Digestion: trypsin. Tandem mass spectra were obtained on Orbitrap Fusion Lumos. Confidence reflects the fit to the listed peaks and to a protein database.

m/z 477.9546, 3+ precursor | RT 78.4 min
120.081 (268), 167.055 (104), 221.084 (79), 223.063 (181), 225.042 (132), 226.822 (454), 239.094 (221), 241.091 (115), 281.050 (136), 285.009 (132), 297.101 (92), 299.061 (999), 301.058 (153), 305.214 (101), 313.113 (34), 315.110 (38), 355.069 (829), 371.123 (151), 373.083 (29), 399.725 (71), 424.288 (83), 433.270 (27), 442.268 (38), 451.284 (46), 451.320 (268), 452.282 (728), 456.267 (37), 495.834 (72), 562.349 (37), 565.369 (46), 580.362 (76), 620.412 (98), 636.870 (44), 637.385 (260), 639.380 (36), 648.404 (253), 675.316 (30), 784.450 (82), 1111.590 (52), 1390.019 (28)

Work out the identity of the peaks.
451.320 = y1 +K(+304.21), 580.362 = y2 +E, 637.385 = y3 +G, 784.450 = y4 +F, 442.268 = y5++ +V, 452.282 = b1 +(+304.21)-F, 648.404 = b3 +PV, 562.349 = y2-H2O, 424.288 = a1, 620.412 = a3, 120.081 = imm. F, 305.214 = intact tag

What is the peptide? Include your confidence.
(+304.21)-FPVFGEK(+304.21)
Assignment confidence: confident

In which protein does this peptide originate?
Uncharacterized protein (Bd1948, Q6MLQ9), residues 366 to 372.

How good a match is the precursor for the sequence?
Calculated m/z: 477.9546; error: +0.1 ppm.